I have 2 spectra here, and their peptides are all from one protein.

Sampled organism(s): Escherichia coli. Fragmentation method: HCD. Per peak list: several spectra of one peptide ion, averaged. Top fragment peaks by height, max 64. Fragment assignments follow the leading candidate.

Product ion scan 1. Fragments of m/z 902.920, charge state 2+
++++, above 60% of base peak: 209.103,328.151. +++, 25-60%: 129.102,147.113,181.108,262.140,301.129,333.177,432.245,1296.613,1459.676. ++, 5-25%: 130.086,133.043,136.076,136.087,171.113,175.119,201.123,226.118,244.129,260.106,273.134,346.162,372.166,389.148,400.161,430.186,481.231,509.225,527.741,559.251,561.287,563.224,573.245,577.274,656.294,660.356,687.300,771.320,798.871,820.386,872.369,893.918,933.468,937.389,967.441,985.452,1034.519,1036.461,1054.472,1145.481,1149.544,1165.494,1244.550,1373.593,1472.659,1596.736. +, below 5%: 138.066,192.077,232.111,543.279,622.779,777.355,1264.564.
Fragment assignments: y1 +K 147.113 | y2 +D 262.140 | y3 +A 333.177 | y4 +V 432.245 | y5 +E 561.287 | y6 +V 660.356 | y7 +C[Carbamidomethyl] 820.386 | y8 +L 933.468 | y9 +T 1034.519 | y10 +D 1149.544 | y11 +F 1296.613 | y12 +Y 1459.676 | y13 +H 1596.736 | y13²⁺ 798.871 | b2 +HA 209.103 | b3 +H 346.162 | b4 +Y 509.225 | b5 +F 656.294 | b6 +D 771.320 | b7 +T 872.369 | b8 +L 985.452 | b9 +C[Carbamidomethyl] 1145.481 | b9²⁺ 573.245 | b10 +V 1244.550 | b10²⁺ 622.779 | b11 +E 1373.593 | b11²⁺ 687.300 | b12 +V 1472.659 | y1-H2O 129.102 | y1-NH3 130.086 | y2-H2O 244.129 | y5-H2O 543.279 | b3-H2O 328.151 | b8-H2O 967.441 | a2 181.108 | a4 481.231 | precursor-H2O²⁺ 893.918 | int(VA) 171.113 | int(C[Carbamidomethyl]V-CO) 232.111 | int(C[Carbamidomethyl]V) 260.106 | int(HY-CO) 273.134 | int(HY) 301.129 | int(AHY) 372.166 | int(C[Carbamidomethyl]VE) 389.148 | int(HYFD) 563.224 | immonium C(cam) 133.043 | immonium Y 136.076
Top hit: HAHYFDTLC[Carbamidomethyl]VEVADK
ID confidence: confident, 99%

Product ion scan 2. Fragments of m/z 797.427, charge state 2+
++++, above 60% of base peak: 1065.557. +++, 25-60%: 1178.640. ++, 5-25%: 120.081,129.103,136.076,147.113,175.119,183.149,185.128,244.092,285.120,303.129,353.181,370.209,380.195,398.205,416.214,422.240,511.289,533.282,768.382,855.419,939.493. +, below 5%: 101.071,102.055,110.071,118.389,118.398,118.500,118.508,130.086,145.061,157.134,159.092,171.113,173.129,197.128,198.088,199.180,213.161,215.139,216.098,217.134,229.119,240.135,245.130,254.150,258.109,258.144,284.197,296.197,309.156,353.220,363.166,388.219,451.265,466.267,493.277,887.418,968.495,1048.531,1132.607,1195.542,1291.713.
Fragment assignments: y1 +R 175.119 | y3 +YI 451.265 | y5 +WM 768.382 | y6 +S 855.419 | y7 +I 968.495 | y8 +P 1065.557 | y8²⁺ 533.282 | y9 +L 1178.640 | y10 +I 1291.713 | b2 +GS 145.061 | b3 +A 216.098 | b4 +S 303.129 | b5 +I 416.214 | y8-NH3 1048.531 | b3-H2O 198.088 | b4-H2O 285.120 | b5-H2O 398.205 | b6-H2O 511.289 | a5 388.219 | immonium Y 136.076 | immonium W 159.092
Top hit: GSASILPISWMYIR
ID confidence: confident, 99%

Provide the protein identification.
Glycine dehydrogenase (decarboxylating) (gcvP, P33195).

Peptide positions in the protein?
HAHYFDTLCVEVADK (384-398), GSASILPISWMYIR (758-771).

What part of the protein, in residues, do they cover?
29 of its 957 residues (3%).